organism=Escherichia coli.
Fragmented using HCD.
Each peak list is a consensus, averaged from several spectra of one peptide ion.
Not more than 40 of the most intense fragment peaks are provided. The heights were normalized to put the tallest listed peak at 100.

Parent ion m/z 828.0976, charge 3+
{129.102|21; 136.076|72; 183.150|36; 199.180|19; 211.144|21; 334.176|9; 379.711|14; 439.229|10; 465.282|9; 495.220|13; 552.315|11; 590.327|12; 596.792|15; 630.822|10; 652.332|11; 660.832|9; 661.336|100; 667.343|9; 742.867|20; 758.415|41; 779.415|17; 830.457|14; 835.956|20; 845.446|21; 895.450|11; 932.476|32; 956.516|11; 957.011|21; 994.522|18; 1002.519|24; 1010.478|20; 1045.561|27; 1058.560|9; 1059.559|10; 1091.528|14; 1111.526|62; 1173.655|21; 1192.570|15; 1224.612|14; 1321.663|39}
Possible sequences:
1. EPTNADAILGLTEVDIAAGDKAAAR | 60%
2. anything else | 40%
Assignments: 835.956 = y17^2; 779.415 = y16^2; 830.457 = y9; 495.220 = b5-18; 1059.559 = y11 iso1; 1058.560 = y11